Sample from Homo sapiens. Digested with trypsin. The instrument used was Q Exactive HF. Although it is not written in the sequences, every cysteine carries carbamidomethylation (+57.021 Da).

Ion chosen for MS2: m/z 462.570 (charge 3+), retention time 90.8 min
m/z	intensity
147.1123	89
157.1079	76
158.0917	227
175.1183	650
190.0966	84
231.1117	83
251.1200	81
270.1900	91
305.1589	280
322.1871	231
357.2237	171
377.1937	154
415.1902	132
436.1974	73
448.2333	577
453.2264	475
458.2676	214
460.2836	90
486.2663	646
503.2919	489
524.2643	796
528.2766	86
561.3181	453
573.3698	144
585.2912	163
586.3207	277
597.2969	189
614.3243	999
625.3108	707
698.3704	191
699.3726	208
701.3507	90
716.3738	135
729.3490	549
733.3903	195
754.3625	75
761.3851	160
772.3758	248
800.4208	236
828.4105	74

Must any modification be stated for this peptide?
No.

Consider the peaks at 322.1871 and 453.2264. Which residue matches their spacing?
The spacing comes out at 131.0393. That corresponds to methionine (M), residue mass 131.0405.

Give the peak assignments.
175.1183 -> y1, 322.1871 -> y2, 453.2264 -> y3, 524.2643 -> y4, 625.3108 -> y5, 772.3758 -> y6, 270.1900 -> b2, 357.2237 -> b3, 486.2663 -> b4, 614.3243 -> b5, 761.3851 -> b6, 157.1079 -> y1-H2O, 158.0917 -> y1-NH3, 305.1589 -> y2-NH3, 436.1974 -> y3-NH3, 754.3625 -> y6-H2O, 597.2969 -> b5-NH3, 458.2676 -> a4

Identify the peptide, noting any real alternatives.
RISEQFTAMFR
Reliability: 99%

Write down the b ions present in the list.
b2, b3, b4, b5 and b6.

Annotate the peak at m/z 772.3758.
The ion observed at m/z 772.3758 is y6. It represents the last 6 residues (FTAMFR), charge 1+.

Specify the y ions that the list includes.
y1, y2, y3, y4, y5 and y6.